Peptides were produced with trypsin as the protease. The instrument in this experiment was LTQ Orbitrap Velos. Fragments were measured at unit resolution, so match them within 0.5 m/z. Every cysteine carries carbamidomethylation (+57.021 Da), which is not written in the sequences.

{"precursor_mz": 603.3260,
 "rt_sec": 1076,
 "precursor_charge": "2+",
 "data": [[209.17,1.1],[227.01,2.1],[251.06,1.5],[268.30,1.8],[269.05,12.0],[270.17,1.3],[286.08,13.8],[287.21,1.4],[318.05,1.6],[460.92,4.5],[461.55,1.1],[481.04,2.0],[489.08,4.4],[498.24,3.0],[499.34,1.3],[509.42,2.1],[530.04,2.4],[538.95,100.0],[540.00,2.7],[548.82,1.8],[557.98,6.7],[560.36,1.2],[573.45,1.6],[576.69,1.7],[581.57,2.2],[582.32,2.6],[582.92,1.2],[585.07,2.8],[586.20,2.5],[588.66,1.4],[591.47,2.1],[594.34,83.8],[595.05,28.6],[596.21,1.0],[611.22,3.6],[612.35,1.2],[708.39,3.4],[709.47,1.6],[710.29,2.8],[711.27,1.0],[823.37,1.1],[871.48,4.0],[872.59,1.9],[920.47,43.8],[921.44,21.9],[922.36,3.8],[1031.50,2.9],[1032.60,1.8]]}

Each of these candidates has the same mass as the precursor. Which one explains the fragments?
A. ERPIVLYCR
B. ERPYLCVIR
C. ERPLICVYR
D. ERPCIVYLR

Answer: A (ERPIVLYCR).

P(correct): 99%
Interpreted peaks: 538.95 y8(2+), 594.34 precursor-H2O(2+), 920.47 y7, 595.05 precursor-NH3(2+), 921.44 y7 iso1, 286.08 b2, 269.05 b2-NH3, 460.92 y7(2+), 871.48 b7, 611.22 y4, 708.39 b6, 498.24 y3, 1031.50 b8, 710.29 y5, 481.04 y3-NH3, 872.59 b7 iso1, 1032.60 b8 iso1, 709.47 b6 iso1, 499.34 y3 iso1, 612.35 y4 iso1, 711.27 y5 iso1